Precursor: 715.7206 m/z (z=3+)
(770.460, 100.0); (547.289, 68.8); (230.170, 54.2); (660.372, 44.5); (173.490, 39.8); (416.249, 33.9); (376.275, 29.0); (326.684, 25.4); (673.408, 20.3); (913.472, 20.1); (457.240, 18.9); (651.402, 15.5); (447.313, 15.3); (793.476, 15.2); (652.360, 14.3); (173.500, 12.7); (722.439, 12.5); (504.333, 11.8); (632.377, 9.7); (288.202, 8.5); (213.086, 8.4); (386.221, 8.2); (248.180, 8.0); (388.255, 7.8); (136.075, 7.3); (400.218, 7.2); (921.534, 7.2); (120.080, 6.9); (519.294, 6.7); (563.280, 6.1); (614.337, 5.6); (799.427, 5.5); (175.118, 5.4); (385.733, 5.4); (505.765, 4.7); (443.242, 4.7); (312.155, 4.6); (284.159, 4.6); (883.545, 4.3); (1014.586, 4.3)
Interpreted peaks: y_1 +K[+229.1629] 376.275, y_2 +Q 504.333, y_3 +F 651.402, y_4 +A 722.439, y_5 +A 793.476, y_6 +Q 921.534, b_4 652.360, b_4²⁺ 326.684, b_5 +F 799.427, b_5²⁺ 400.218, b_6 +N 913.472, b_6²⁺ 457.240, b_7²⁺ +P 505.765, b_8²⁺ +D 563.280, internal PDV 312.155, imm F 120.080, whole tag 230.170
Best hit: [+229.1629]-LGHDFNPDVQAAFQK[+229.1629] - 99%
Mods: a TMT 6/10/11-plex tag on the N-terminus and a TMT 6/10/11-plex tag on K15
Chemical formula: C92[13C]8H151N23[15N]2O27
Error: -1.0 ppm
Share of listed intensity explained: 37%
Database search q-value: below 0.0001
Stretches of unproven order: L1-D4

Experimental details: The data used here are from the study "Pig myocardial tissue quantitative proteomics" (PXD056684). The sample material stems from Sus scrofa domesticus. Sample details: strain: Large White; material: myocardial tissue. The peptides come from proteins digested with trypsin. Acquisition details: instrument Orbitrap Fusion, fragmentation HCD.